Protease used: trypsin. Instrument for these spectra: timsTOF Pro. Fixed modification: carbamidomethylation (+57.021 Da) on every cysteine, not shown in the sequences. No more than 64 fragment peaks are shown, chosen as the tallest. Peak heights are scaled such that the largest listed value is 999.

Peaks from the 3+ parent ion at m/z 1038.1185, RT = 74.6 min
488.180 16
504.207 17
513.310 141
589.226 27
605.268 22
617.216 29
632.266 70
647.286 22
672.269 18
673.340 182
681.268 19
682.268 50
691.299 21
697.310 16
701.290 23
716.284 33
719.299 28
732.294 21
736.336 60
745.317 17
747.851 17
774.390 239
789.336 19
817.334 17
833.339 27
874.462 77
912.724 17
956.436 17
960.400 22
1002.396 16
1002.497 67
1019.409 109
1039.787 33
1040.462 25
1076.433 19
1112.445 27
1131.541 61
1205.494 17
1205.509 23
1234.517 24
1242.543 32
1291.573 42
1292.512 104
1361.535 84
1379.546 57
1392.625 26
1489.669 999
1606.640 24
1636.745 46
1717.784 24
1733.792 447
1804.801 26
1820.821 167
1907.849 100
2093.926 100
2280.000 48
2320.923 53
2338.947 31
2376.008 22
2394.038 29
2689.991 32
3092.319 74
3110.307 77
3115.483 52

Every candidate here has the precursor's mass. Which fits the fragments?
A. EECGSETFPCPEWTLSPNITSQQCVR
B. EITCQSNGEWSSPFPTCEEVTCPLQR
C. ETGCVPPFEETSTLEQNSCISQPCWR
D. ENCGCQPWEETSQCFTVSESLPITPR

B.

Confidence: very high
Peak assignments:
513.310,y4
673.340,y5
774.390,y6
1002.497,y8
1131.541,y9
1291.573,y10
1392.625,y11
1489.669,y12
1636.745,y13
1733.792,y14
1820.821,y15
1907.849,y16
2093.926,y17
2280.000,y19
2394.038,y20
504.207,b4
632.266,b5
719.299,b6
833.339,b7
1019.409,b9
1205.494,b10
1292.512,b11
1379.546,b12
2338.947,b20
736.336,y12-H2O++
2376.008,y20-H2O
701.290,b6-H2O
1361.535,b12-H2O
1606.640,b14-NH3
2320.923,b20-H2O
488.180,PTCE internal
617.216,PTCEE internal
716.284,PTCEEV internal
732.294,PFPTCE internal